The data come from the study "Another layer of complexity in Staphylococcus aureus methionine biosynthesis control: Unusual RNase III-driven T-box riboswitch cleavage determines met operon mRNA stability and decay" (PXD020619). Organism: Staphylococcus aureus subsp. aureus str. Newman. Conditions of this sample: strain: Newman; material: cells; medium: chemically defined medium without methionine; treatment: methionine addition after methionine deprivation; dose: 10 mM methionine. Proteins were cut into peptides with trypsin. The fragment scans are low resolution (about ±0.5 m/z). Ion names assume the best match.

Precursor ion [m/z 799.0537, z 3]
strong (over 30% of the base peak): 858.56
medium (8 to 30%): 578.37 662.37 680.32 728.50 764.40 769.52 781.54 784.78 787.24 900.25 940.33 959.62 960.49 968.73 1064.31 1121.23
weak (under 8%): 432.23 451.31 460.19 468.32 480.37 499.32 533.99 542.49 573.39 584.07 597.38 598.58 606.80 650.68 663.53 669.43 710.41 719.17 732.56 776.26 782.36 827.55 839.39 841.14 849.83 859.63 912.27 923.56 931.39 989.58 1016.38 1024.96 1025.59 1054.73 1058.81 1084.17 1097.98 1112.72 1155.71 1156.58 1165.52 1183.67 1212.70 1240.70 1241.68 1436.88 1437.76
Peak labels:
858.56  y7
959.62  y8
968.73  y17++
680.32  b7
1064.31  b20++
940.33  y16++
662.37  b7-H2O
784.78  y14++
728.50  y13++
578.37  y10++
900.25  b17++
960.49  y8 M+1
769.52  b15++
1121.23  b21++
827.55  b8
1240.70  b12
597.38  y5
1054.73  b10
1155.71  y10
859.63  y7 M+1
1183.67  b11
663.53  b7-H2O M+1
669.43  b13++
480.37  y8++
468.32  y4
1156.58  y10 M+1
1212.70  y11
1436.88  b14
451.31  y4-NH3
1241.68  b12 M+1
499.32  b6-H2O
Candidate: AGSMIGYFLNEGPVTNFEQANK(+8.01)
ID confidence: 99%
PTMs: a heavy SILAC label on K22
Theoretical neutral mass: 2394.1405 Da
Explained intensity: 65%
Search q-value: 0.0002
Protein's organism: Staphylococcus aureus
Observed mass: 2394.139 Da
Residues whose order the peaks leave open: A1-I5, N16-F17, Q19-A20